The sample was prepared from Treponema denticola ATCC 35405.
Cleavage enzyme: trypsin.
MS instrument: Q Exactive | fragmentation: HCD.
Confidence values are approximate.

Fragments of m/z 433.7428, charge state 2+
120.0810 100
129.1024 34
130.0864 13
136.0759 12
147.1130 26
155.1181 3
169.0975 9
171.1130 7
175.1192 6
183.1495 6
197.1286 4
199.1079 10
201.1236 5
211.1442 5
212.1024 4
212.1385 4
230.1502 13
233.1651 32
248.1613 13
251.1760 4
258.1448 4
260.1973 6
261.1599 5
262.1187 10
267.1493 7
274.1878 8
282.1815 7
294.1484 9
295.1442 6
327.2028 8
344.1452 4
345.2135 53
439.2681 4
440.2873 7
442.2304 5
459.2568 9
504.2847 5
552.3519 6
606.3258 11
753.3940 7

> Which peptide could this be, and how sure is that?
{"LFFNPTK": "99%"}

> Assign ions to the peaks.
120.0810  imm. F
345.2135  y3
129.1024  y1-H2O
233.1651  a2
147.1130  y1
248.1613  y2
130.0864  y1-NH3
230.1502  y2-H2O
606.3258  y5
262.1187  int FN
199.1079  int PT
459.2568  y4
327.2028  y3-H2O
171.1130  int PT-CO
753.3940  y6
267.1493  int FF-CO
295.1442  int FF
442.2304  y4-NH3
261.1599  b2
212.1024  int NP

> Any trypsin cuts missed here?
No missed cleavages.